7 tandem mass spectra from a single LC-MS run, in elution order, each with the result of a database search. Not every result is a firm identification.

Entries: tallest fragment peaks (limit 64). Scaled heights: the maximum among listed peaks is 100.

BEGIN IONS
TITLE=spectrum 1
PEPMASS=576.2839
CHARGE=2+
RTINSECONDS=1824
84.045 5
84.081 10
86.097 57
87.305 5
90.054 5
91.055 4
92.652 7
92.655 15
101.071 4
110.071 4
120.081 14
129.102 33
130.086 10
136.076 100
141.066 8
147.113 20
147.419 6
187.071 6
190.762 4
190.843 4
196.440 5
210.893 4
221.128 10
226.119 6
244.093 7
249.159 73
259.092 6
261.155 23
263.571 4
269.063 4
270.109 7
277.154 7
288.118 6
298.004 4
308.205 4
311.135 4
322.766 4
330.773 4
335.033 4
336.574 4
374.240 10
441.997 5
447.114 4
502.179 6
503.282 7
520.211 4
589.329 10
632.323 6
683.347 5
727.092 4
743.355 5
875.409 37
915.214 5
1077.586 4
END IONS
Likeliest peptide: YIDQEELNK (0.95)
Calculated monoisotopic mass: 1150.5506 Da; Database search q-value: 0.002; Order not fixed by the main ion series: Y1-I2, D3-Q4
Identified fragments: 84.05 is imm. E-H2O; 84.08 is imm. K-NH3; 86.10 is imm. L/I; 101.07 is imm. Q; 129.10 is y1-H2O; 130.09 is y1-NH3; 136.08 is imm. Y; 147.11 is y1; 244.09 is internal DQ; 249.16 is a2; 259.09 is internal EE; 261.16 is y2; 277.15 is b2; 374.24 is y3; 502.18 is internal DQEE; 503.28 is y4; 632.32 is y5; 743.36 is y6-NH3; 875.41 is y7

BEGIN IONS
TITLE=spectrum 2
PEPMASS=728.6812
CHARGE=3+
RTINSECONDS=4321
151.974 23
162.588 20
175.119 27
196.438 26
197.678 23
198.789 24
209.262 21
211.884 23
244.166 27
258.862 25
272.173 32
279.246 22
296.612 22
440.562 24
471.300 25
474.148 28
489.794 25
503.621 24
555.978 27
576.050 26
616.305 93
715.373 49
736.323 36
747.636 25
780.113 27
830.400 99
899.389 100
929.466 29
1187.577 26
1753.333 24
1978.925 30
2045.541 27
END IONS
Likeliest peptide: HPDADSLYVEQVDVGEASPR (0.90)
Calculated monoisotopic mass: 2183.0131 Da; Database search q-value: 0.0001; Order not fixed by the main ion series: H1-L7, V9-Q11, G15-S18
Identified fragments: 175.12 is y1; 272.17 is y2; 616.31 is y6; 715.37 is y7; 736.32 is b7; 830.40 is y8; 899.39 is b8; 929.47 is y9

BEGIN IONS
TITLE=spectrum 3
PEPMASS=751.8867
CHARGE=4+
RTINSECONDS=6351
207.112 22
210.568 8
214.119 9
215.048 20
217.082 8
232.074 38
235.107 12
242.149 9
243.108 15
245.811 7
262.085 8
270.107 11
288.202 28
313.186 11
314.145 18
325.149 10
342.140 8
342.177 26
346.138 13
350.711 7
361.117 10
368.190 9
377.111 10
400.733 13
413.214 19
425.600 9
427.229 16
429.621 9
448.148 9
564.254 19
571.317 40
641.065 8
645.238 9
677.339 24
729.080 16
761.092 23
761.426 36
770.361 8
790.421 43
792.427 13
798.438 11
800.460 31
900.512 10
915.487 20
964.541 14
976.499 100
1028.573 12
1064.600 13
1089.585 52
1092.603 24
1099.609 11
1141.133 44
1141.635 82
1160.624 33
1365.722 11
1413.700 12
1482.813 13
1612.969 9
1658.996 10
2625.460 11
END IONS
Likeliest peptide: AC(cam)ESFEPGSIQYRPIGIALDTKGPEIR (0.90)
Calculated monoisotopic mass: 3003.5124 Da; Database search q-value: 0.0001; Order not fixed by the main ion series: A1-C2, F5-E6, G8-I17, T21-K22, G23-E25, I26-R27
Identified fragments: 232.07 is b2; 242.15 is internal GIA; 288.20 is y2; 361.12 is b3; 377.11 is internal C(cam)ES; 400.73 is y7²⁺; 448.15 is b4; 571.32 is y5; 761.09 is y21³⁺; 761.43 is y21³⁺ 13C; 800.46 is y7; 915.49 is y8; 1028.57 is y9; 1092.60 is y20²⁺; 1099.61 is y10; 1141.13 is y21²⁺; 1141.64 is y21²⁺ 13C

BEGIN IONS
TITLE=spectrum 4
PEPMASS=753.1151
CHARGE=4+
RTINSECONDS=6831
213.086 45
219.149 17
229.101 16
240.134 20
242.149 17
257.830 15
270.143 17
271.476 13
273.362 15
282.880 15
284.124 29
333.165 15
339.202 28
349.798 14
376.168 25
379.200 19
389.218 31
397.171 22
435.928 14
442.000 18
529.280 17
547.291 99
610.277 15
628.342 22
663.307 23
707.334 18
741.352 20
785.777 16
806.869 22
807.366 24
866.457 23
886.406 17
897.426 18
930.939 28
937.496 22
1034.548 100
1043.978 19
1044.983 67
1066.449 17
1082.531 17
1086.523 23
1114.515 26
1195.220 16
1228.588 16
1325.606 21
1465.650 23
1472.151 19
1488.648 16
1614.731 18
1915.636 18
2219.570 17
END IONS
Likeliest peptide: VVVSAPSPDAPMFVMGVNEEKYDPATMK (0.90)
Calculated monoisotopic mass: 3008.4334 Da; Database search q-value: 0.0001; Order not fixed by the main ion series: V1-A10, P11-V14, G16-V17, N18-E19, E20-D23, P24-A25, T26-K28
Identified fragments: 270.14 is internal PAT; 284.12 is internal PDA; 376.17 is internal PMF; 379.20 is y3; 397.17 is internal PSPD; 529.28 is y5-H2O; 547.29 is y5; 663.31 is y11²⁺; 741.35 is y13²⁺; 806.87 is y14²⁺; 807.37 is y7-H2O; 1043.98 is y18²⁺; 1082.53 is y9; 1325.61 is y11

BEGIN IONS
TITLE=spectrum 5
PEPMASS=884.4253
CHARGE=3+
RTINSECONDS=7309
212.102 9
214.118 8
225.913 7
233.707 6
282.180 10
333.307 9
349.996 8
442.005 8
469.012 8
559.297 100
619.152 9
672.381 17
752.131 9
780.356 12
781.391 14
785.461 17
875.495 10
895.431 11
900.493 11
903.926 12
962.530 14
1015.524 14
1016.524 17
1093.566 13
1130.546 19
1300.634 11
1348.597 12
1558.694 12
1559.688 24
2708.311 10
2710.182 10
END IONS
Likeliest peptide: KIVSIGYNSMPNGC(cam)DDDLLPWTR (0.90)
Calculated monoisotopic mass: 2650.2520 Da; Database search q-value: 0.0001; Order not fixed by the main ion series: K1-N8, P11-C14, P20-R23
Identified fragments: 212.10 is internal PN; 559.30 is y4; 672.38 is y5; 785.46 is y6; 875.50 is b8; 900.49 is y7; 962.53 is b9; 1015.52 is y8; 1016.52 is y8 13C; 1093.57 is b10; 1130.55 is y9; 1558.69 is y13

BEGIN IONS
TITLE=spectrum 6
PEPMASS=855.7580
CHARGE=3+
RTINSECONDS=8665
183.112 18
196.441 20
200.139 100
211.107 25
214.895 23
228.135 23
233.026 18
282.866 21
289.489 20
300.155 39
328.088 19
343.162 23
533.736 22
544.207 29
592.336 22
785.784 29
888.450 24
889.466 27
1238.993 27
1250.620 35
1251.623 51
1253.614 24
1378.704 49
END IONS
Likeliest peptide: NLDMDSIVAEVKAQYEQIAANSR (0.60)
Identified fragments: 200.14 is a2; 211.11 is b2-NH3; 228.14 is b2; 300.16 is internal VAE; 343.16 is b3; 888.45 is y8; 1250.62 is y11; 1251.62 is y11 13C; 1378.70 is y12

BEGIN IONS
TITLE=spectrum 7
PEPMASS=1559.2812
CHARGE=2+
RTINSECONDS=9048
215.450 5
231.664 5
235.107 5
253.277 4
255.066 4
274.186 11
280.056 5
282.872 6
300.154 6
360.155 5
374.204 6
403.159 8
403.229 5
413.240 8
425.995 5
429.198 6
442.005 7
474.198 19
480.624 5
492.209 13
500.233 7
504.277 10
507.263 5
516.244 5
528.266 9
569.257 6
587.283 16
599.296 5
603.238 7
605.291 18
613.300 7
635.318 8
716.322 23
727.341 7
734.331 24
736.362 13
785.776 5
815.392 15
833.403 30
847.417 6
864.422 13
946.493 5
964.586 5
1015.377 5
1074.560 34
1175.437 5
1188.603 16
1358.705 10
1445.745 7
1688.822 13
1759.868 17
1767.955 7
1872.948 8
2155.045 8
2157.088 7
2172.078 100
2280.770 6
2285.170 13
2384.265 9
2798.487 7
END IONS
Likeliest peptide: SFADALEVIPMALAENSGLNPIQTMTEVR (0.99)
Calculated monoisotopic mass: 3116.5522 Da; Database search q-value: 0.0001; Order not fixed by the main ion series: S1-F2, A3-A5, P10-A12, E15-N16, G18-L19, P21-I22, V28-R29
Identified fragments: 235.11 is b2; 274.19 is y2; 300.15 is internal DAL; 403.16 is b4-H2O; 403.23 is y3; 413.24 is internal ALEV; 429.20 is internal DALE; 474.20 is b5-H2O; 492.21 is b5; 504.28 is y4; 587.28 is b6-H2O; 605.29 is b6; 613.30 is internal PMALAE; 635.32 is y5; 716.32 is b7-H2O; 734.33 is b7; 736.36 is y6; 815.39 is b8-H2O; 833.40 is b8; 864.42 is y7; 946.49 is b9; 1074.56 is y9; 1188.60 is y10; 1358.71 is b13; 1445.75 is y13; 1688.82 is y15; 1759.87 is b17; 1872.95 is y17; 2155.05 is y20-NH3; 2172.08 is y20; 2285.17 is y21

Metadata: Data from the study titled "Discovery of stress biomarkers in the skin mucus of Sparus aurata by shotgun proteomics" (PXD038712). Species of origin: Sparus aurata. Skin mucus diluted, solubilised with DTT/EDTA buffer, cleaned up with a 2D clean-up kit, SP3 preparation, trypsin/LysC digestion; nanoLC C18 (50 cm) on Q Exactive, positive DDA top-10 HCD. Sample details: material: skin mucus; treatment: hypoxia. The digest was prepared with trypsin. MS instrument: Q Exactive.